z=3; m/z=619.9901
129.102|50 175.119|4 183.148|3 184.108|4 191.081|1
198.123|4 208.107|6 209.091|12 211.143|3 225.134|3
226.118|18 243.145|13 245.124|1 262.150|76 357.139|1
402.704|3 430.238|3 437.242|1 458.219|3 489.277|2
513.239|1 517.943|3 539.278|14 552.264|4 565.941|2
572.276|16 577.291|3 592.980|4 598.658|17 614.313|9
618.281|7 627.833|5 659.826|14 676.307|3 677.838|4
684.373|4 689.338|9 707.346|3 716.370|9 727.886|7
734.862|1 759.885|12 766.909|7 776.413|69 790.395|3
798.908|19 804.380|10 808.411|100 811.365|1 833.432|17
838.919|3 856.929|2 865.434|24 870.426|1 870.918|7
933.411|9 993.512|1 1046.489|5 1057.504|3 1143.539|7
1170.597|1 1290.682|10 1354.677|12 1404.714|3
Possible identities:
#1 KNPSLGNM(ox)ILRPGSDSR (prob. 99%)
Elemental formula: C76H132N26O26S; Theoretical neutral mass: 1856.9527 Da; Bonds covered: 8 of 16; Species: Homo sapiens
Peak annotations:
129.102|50(unknown) 175.119|4(y1) 183.148|3(unknown) 184.108|4(unknown) 191.081|1(unknown)
198.123|4(unknown) 208.107|6(unknown) 209.091|12(unknown) 211.143|3(unknown) 225.134|3(b2-H2O)
226.118|18(b2-NH3) 243.145|13(b2) 245.124|1(y2-NH3) 262.150|76(y2) 357.139|1(int PGSD)
402.704|3(unknown) 430.238|3(unknown) 437.242|1(unknown) 458.219|3(unknown) 489.277|2(unknown)
513.239|1(unknown) 517.943|3(unknown) 539.278|14(y15^3) 552.264|4(unknown) 565.941|2(unknown)
572.276|16(unknown) 577.291|3(y16^3) 592.980|4(unknown) 598.658|17(prec-CH4SO^3) 614.313|9(prec-NH3^3)
618.281|7(y6) 627.833|5(y12-CH4SO^2) 659.826|14(y12^2) 676.307|3(unknown) 677.838|4(unknown)
684.373|4(y13-CH4SO^2) 689.338|9(unknown) 707.346|3(unknown) 716.370|9(y13^2) 727.886|7(y14-CH4SO^2)
734.862|1(unknown) 759.885|12(y14^2) 766.909|7(unknown) 776.413|69(y15-CH4SO^2) 790.395|3(b15-NH3^2)
798.908|19(b15^2) 804.380|10(unknown) 808.411|100(y15^2) 811.365|1(unknown) 833.432|17(y16-CH4SO^2)
838.919|3(unknown) 856.929|2(unknown) 865.434|24(y16^2) 870.426|1(unknown) 870.918|7(unknown)
933.411|9(unknown) 993.512|1(unknown) 1046.489|5(unknown) 1057.504|3(unknown) 1143.539|7(unknown)
1170.597|1(unknown) 1290.682|10(unknown) 1354.677|12(unknown) 1404.714|3(unknown)

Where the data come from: Taxonomy: Homo sapiens. The spectra were recorded with HCD fragmentation.